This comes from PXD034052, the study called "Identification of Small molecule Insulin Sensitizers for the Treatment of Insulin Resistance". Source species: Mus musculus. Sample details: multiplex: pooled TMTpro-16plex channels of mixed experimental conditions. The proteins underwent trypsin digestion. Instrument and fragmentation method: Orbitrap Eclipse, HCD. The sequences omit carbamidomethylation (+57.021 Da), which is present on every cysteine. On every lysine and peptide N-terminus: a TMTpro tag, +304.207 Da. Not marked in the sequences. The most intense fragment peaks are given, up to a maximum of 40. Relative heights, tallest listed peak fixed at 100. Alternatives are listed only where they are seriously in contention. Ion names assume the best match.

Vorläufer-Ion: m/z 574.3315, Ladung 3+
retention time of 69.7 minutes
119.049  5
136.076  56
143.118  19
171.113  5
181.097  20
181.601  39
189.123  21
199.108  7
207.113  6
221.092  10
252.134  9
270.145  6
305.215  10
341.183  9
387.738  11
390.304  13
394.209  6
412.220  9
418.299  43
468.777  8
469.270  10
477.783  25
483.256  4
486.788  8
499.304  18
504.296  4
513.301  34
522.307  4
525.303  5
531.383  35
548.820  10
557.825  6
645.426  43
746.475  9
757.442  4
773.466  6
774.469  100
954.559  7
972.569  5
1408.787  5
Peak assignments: y2 +GL (189.123), b1 +I (418.299), b2 +I (531.383), b3 +N (645.426), b4 +E (774.469), b6 +PT (972.569), y2-18 (171.113), b4-17 (757.442), b6-18 (954.559), a1 (390.304), a4 (746.475), internal-PT-18 (181.097), internal-PT (199.108), internal-YG (221.092), internal-PTA-18 (252.134), internal-PTA (270.145), internal-PTAA (341.183), internal-PTAAA (412.220), internal-PTAAAI (525.303), Y immonium (136.076), whole tag (305.215)
Interpretation: IINEPTAAAIAYGL - 90%
Modified residues: only the fixed ones
Calculated monoisotopic mass: 1719.9732 Da
Mass error: -0.3 ppm
Intensity explained: 65%
Peptide ends: one end was not made by the enzyme